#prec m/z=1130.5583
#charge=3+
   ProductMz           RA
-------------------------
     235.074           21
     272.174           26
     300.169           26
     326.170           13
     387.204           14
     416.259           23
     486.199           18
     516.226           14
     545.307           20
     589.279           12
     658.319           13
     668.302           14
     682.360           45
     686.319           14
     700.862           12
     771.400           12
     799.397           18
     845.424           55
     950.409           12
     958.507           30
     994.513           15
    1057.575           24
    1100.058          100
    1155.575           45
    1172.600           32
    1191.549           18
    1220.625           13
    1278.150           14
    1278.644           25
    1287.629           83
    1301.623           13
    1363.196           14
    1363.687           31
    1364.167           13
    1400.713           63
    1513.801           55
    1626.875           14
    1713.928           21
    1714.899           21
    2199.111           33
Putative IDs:
1. LWSM[+15.9949]MGLDLQPDLC[+57.0215]SLLIDDVIYHEAAVR (confidence 80%)
2. LWSMM[+15.9949]GLDLQPDLC[+57.0215]SLLIDDVIYHEAAVR (confidence 15%)
Positional isomers that this scan does not fully resolve.
Protein match: Stalled ribosome sensor GCN1 (GCN1, Q92616)
Location: 1148-1176
Species: Homo sapiens
Neutral mass: 3388.653 Da
Fragment annotation (top candidate): 235.074 (SM[+15.9949] internal), 272.174 (a2), 300.169 (b2), 326.170 (PDL internal), 387.204 (b3), 416.259 (y4), 486.199 (PDLC[+57.0215] internal), 516.226 (b4-H2O), 545.307 (y5), 682.360 (y6), 686.319 (PDLC[+57.0215]SL internal), 700.862 (y12++), 845.424 (y7), 950.409 (b8), 958.507 (y8), 1057.575 (y9), 1100.058 (y19++), 1155.575 (y10-NH3), 1172.600 (y10), 1191.549 (b10), 1220.625 (y21++), 1278.150 (y22++), 1278.644 (y22++ iso1), 1287.629 (y11), 1363.196 (y24++), 1363.687 (y24++ iso1), 1364.167 (y24++ iso2), 1400.713 (y12), 1513.801 (y13), 1626.875 (y14), 1713.928 (y15), 2199.111 (y19)

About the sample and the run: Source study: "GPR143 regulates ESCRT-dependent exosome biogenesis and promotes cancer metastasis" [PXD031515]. Species sampled: Homo sapiens. Measured on Q Exactive.